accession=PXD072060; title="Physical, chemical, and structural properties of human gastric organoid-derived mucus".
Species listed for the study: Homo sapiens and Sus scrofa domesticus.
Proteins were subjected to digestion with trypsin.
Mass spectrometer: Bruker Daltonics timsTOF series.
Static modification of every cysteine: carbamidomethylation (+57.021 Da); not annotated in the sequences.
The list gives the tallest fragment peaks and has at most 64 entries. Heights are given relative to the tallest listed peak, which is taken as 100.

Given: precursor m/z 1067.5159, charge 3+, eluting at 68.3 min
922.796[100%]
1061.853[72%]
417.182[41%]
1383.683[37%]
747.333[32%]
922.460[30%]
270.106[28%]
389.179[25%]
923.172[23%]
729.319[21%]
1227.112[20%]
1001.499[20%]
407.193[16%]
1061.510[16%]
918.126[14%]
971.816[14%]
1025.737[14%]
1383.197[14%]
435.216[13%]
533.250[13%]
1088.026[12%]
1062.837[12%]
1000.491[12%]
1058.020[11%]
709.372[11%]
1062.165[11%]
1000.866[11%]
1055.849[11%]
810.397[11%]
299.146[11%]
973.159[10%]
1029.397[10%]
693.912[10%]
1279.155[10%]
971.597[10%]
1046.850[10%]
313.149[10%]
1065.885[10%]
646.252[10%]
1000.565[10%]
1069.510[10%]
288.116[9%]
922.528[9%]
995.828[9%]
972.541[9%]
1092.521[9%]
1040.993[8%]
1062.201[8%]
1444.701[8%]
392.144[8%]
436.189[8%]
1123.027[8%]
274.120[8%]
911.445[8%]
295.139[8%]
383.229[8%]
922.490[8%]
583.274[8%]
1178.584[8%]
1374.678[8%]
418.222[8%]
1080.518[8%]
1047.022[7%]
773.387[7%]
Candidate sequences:
  AESFPNTPLADLGQDVICSHTEGLICLNK as its M+1 isotope: 35%
  other: 65%
Observed mass: 3199.526 Da (M+1 peak)
Peak labels: b3-H2O = 270.106, b3 = 288.116, int PNT-H2O = 295.139, int PNT = 313.149, int TPLA = 383.229, b4-H2O = 417.182, b7-H2O = 729.319, b7 = 747.333, y27³⁺ = 1000.491, prec-NH3³⁺ = 1061.510, prec-NH3³⁺ isotope = 1061.853, y21²⁺ = 1178.584, y22²⁺ = 1227.112, y25-NH3²⁺ = 1374.678, y25²⁺ = 1383.197